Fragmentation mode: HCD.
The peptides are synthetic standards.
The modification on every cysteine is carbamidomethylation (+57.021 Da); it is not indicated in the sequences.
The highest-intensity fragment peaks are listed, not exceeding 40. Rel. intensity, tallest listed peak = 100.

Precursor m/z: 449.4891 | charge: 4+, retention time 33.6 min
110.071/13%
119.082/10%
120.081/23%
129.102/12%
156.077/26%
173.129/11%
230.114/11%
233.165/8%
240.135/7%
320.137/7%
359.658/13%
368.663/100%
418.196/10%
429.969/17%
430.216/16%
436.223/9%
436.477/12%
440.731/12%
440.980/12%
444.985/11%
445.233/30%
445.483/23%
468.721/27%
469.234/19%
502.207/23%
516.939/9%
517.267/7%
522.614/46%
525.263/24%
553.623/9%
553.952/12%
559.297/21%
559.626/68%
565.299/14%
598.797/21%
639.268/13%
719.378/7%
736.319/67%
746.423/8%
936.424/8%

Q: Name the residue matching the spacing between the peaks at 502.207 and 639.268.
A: Subtraction gives 137.061, which matches the residue mass of histidine (H) (137.059).

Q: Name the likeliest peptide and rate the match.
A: TQKLQFLTVPHSCVH
Confidence in the match: near certain

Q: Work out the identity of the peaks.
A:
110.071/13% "immonium H"
119.082/10% "?"
120.081/23% "immonium F"
129.102/12% "?"
156.077/26% "y(1)"
173.129/11% "?"
230.114/11% "b(2)"
233.165/8% "?"
240.135/7% "?"
320.137/7% "y(5)^2"
359.658/13% "y(6)-H2O^2"
368.663/100% "y(6)^2"
418.196/10% "y(7)^2"
429.969/17% "?"
430.216/16% "?"
436.223/9% "?"
436.477/12% "?"
440.731/12% "?"
440.980/12% "?"
444.985/11% "parent-H2O^4"
445.233/30% "parent-NH3^4"
445.483/23% "parent-NH3^4+i"
468.721/27% "y(8)^2"
469.234/19% "?"
502.207/23% "y(4)"
516.939/9% "?"
517.267/7% "?"
522.614/46% "y(13)^3"
525.263/24% "y(9)^2"
553.623/9% "?"
553.952/12% "?"
559.297/21% "?"
559.626/68% "?"
565.299/14% "y(14)^3"
598.797/21% "y(10)^2"
639.268/13% "y(5)"
719.378/7% "?"
736.319/67% "y(6)"
746.423/8% "b(6)"
936.424/8% "?"